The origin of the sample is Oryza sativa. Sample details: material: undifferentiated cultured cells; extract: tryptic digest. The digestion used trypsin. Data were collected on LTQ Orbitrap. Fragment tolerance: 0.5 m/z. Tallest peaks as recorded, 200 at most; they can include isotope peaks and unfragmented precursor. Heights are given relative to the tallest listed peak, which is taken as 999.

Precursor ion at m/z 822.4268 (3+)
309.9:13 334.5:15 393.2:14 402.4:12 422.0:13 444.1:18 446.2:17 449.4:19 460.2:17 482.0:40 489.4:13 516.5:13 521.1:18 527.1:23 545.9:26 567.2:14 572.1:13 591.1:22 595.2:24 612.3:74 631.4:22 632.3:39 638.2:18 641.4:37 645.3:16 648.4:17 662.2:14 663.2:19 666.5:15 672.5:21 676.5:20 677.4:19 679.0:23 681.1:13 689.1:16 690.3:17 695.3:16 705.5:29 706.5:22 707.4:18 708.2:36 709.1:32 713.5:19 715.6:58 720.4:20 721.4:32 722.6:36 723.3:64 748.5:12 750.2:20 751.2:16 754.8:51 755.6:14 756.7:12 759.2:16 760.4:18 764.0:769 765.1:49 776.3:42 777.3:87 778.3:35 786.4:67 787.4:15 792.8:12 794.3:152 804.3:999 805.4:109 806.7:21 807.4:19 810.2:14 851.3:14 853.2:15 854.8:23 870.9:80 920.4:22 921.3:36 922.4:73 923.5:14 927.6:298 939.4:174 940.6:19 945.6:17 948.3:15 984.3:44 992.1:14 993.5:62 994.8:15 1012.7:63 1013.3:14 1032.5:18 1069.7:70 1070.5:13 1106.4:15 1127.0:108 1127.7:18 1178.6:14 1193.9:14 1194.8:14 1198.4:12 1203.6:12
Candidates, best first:
1. VLDNGILVDPHNQNEIAEALYK - 99%
Modifications: none
Formula: C109H173N29O36
Theoretical neutral mass: 2464.2598 Da
Mass error: -0.5 ppm
Share of listed intensity explained: 34%
Bonds covered: 7 of 21
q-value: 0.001
Neutral mass: 2464.259 Da
Order not shown by the fragments: V1-L2, D3-N4, V8-D9, H11-K22
Labelled peaks: 595.2 [b6-NH3], 612.3 [b6], 676.5 [y6-H2O], 715.6 [y12^2], 764.0 [y13^2], 870.9 [y15^2], 927.6 [y16^2], 939.4 [b9], 984.3 [y17^2], 1012.7 [y18^2], 1127.0 [y20^2]